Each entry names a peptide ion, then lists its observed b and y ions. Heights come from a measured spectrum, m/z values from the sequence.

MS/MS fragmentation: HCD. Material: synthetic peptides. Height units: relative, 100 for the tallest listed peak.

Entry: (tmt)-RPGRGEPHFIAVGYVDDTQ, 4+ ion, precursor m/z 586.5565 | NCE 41
```
(147.076,96) [y1+]
(248.124,28) [y2+]
(372.879,54) [b8+++]
(386.271,13) [b1+]
(421.902,83) [b9+++]
(441.759,20) [b6++]
(459.596,59) [b10+++]
(483.276,69) [b11+++]
(490.285,7) [b7++]
(516.298,10) [b12+++]
(535.305,28) [b13+++]
(558.815,67) [b8++]
(632.349,42) [b9++]
(688.891,33) [b10++]
(724.410,64) [b11++]
(773.944,21) [b12++]
(802.455,100) [b13++]
(882.511,7) [b6+]
(883.986,19) [b14++]
(991.034,5) [b16++]
```

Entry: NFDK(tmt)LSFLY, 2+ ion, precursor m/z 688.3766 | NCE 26
```
(182.081,25) [y1+]
(262.119,29) [b2+]
(295.165,100) [y2+]
(367.705,25) [b4++]
(377.146,8) [b3+]
(424.247,20) [b5++]
(442.234,15) [y3+]
(467.763,31) [b6++]
(529.266,6) [y4+]
(541.298,58) [b7++]
(557.821,2) [y7++]
(597.840,55) [b8++]
(631.355,3) [y8++]
(642.350,5) [y5+]
(734.403,65) [b4+]
(847.488,85) [b5+]
(934.520,100) [b6+]
(999.608,12) [y6+]
(1081.588,100) [b7+]
(1114.635,38) [y7+]
(1194.672,14) [b8+]
```

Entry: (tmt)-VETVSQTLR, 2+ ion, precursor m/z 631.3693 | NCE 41
```
(175.119,100) [y1+]
(288.203,9) [y2+]
(329.239,30) [b1+]
(458.281,35) [b2+]
(559.329,48) [b3+]
(604.341,11) [y5+]
(658.397,40) [b4+]
(703.410,7) [y6+]
(745.429,21) [b5+]
(804.457,17) [y7+]
(873.488,9) [b6+]
(933.500,18) [y8+]
```

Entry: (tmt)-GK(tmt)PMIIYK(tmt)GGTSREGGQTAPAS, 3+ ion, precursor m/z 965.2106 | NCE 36
```
(177.087,6) [y2+]
(274.140,100) [y3+]
(287.192,6) [b1+]
(345.177,12) [y4+]
(436.775,12) [b4++]
(493.317,38) [b5++]
(549.859,31) [b6++]
(644.450,50) [b2+]
(810.020,31) [b8++]
(867.041,6) [b10++]
(872.543,12) [b4+]
(955.003,12) [y17++]
(985.627,12) [b5+]
(1098.711,6) [b6+]
(1125.591,19) [y20++]
(1224.704,6) [b17++]
(1275.228,19) [b18++]
(1310.746,19) [b19++]
```